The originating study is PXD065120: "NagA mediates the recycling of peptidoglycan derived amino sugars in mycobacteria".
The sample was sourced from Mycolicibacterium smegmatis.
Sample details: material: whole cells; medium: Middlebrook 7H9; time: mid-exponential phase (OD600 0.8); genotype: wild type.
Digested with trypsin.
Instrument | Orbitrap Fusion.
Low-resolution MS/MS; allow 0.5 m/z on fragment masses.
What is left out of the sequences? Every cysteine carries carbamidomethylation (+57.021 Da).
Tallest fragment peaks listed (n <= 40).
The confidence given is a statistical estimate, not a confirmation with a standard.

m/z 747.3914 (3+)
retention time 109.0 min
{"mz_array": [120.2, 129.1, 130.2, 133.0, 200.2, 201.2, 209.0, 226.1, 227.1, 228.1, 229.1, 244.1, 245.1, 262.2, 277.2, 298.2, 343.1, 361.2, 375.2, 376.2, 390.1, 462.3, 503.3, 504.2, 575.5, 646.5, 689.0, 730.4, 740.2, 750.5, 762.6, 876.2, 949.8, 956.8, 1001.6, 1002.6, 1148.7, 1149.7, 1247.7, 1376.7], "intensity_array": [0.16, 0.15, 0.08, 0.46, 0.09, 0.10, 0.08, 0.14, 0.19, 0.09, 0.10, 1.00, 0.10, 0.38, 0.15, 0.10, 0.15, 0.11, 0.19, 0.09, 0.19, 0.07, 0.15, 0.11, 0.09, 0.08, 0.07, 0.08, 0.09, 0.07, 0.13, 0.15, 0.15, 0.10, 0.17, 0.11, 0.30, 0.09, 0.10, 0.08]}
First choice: DQVFNLFEVFGVDKVLGADK
Probability: 99%
Modified residues: none
Molecular formula: C104H158N24O31
Calculated mass: 2239.1525 Da
Precursor error: -0.1 ppm
From protein: Broad-specificity linear acyl-CoA dehydrogenase FadE5 (fadE5, Q3L887)
Residues: 10-29
Taxon: Mycolicibacterium smegmatis
Measured neutral mass: 2239.152 Da
Stretches of unproven order: D1-Q2, N5-L6, G11-D13, K14-V15, G17-A18, D19-K20
Fragment matches:
y2 +DK: 262.2
y4 +GA: 390.1
y5 +L: 503.3
y7 +KV: 730.4
y10 +GVD: 1001.6
y11 +F: 1148.7
y12 +V: 1247.7
y13 +E: 1376.7
y13^2+: 689.0
y14^2+ +F: 762.6
y16^2+ +NL: 876.2
y17^2+ +F: 949.8
b2 +DQ: 244.1
b3 +V: 343.1
y1-H2O: 129.1
b2-H2O: 226.1
b2-NH3: 227.1
a4: 462.3
immonium F: 120.2
y10 M+1: 1002.6
y11 M+1: 1149.7